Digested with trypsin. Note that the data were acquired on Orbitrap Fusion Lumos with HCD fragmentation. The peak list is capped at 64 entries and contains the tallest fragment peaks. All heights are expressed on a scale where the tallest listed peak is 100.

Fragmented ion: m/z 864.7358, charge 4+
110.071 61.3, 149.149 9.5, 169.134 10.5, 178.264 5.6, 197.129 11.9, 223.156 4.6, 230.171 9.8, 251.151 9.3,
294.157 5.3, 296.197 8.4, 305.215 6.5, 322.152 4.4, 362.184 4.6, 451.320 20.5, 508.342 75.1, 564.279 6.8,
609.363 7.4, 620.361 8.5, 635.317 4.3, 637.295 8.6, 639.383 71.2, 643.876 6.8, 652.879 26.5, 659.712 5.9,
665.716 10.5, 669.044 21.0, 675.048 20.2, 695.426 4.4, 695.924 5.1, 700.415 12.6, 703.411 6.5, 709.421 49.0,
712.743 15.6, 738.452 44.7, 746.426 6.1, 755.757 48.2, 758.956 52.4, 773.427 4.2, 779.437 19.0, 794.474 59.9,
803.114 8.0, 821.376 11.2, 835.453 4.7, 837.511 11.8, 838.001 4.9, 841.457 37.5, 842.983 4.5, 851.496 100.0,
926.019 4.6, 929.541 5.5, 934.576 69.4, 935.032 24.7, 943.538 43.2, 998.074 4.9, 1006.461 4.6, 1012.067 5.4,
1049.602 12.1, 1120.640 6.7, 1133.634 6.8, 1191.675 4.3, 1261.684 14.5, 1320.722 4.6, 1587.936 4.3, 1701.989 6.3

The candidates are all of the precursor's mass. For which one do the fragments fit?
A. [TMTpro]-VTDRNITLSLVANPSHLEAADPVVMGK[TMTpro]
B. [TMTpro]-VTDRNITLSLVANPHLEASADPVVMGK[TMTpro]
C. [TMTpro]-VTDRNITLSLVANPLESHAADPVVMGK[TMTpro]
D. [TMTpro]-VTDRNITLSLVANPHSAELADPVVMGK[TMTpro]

The answer is A, [TMTpro]-VTDRNITLSLVANPSHLEAADPVVMGK[TMTpro].

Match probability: 99%
Peak identities: [(851.496, "b13^2"), (508.342, "y2"), (639.383, "y3"), (934.576, "y6"), (110.071, "imm. H"), (794.474, "b12^2"), (758.956, "b11^2"), (709.421, "b10^2"), (755.757, "b18^3"), (738.452, "y4"), (943.538, "b15^2"), (841.457, "b21^3"), (652.879, "b9^2"), (935.032, "b15-NH3^2"), (451.320, "y1"), (675.048, "b16^3"), (779.437, "b19^3"), (712.743, "b17^3"), (1261.684, "b21^2"), (700.415, "b10-H2O^2"), (1049.602, "y7"), (197.129, "int(PV)"), (169.134, "int(PV-CO)"), (251.151, "int(HL)"), (620.361, "b3"), (296.197, "int(PVV)"), (803.114, "b20^3"), (609.363, "b8^2"), (564.279, "int(PSHLE)"), (643.876, "b9-H2O^2"), (1120.640, "y8"), (305.215, "cleaved tag"), (1701.989, "b13"), (1012.067, "b16^2"), (223.156, "int(HL-CO)"), (1320.722, "y10"), (842.983, "b13-NH3^2"), (322.152, "int(PSH)"), (1191.675, "y9"), (1587.936, "b12"), (635.317, "int(PSHLEA)")]